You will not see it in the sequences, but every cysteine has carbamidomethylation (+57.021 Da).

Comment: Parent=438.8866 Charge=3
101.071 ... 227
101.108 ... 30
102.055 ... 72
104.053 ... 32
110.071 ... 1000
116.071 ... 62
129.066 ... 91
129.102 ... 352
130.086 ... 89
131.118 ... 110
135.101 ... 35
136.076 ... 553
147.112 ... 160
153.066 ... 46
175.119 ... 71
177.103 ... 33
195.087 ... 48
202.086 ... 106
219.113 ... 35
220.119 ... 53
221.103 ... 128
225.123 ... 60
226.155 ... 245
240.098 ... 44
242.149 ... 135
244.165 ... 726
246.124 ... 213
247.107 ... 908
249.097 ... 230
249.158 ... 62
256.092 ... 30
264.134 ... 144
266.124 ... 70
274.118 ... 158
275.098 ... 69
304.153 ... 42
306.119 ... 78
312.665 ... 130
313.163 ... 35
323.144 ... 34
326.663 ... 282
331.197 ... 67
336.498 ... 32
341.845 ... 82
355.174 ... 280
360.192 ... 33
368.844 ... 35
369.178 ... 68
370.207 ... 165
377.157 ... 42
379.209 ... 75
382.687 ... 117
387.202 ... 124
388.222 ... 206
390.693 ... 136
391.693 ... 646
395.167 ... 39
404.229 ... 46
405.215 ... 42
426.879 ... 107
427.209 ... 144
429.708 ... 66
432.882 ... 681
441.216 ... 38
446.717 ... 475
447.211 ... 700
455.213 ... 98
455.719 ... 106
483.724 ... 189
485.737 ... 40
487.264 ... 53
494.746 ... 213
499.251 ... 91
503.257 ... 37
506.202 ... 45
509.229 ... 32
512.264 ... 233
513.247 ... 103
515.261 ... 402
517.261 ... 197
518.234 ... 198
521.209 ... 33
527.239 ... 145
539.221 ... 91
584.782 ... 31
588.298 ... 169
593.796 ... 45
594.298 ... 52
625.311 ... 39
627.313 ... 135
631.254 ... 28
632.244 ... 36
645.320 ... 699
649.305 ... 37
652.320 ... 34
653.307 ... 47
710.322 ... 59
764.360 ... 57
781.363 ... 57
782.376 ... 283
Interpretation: QYLQHGAEGSPK - 0.99
Modified residues: none
Elemental formula: C57H87N17O19
Precursor error: +1.2 ppm
Bond coverage: 11 of 11
Species: Homo sapiens
Neutral mass: 1313.638 Da
Order not fixed by the main ion series: none
Identified fragments:
147.112 → y1
244.165 → y2
331.197 → y3
388.222 → y4
517.261 → y5
588.298 → y6
645.320 → y7
782.376 → y8
391.693 → y8(2+)
455.719 → y9(2+)
304.153 → y9(3+)
512.264 → y10(2+)
341.845 → y10(3+)
593.796 → y11(2+)
405.215 → b3
129.102 → y1-H2O
130.086 → y1-NH3
226.155 → y2-H2O
370.207 → y4-H2O
499.251 → y5-H2O
627.313 → y7-H2O
382.687 → y8-H2O(2+)
446.717 → y9-H2O(2+)
447.211 → y9-NH3(2+)
503.257 → y10-H2O(2+)
274.118 → b2-H2O
387.202 → b3-H2O
515.261 → b4-H2O
652.320 → b5-H2O
653.307 → b5-NH3
326.663 → b5-H2O(2+)
710.322 → b6-NH3
355.174 → b6-H2O(2+)
781.363 → b7-NH3
390.693 → b7-H2O(2+)
455.213 → b8-H2O(2+)
483.724 → b9-H2O(2+)
527.239 → b10-H2O(2+)
101.071 → a1
264.134 → a2
432.882 → precursor-H2O(3+)
129.066 → internal GA
195.087 → internal HG
242.149 → internal LQ
266.124 → internal QH
323.144 → internal QHG
379.209 → internal LQH
395.167 → internal HGAE
101.108 → imm K
102.055 → imm E
110.071 → imm H
136.076 → imm Y
594.298 → y11(2+) isotope

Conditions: Sampled organism(s): Homo sapiens. For these spectra the fragmentation method was HCD.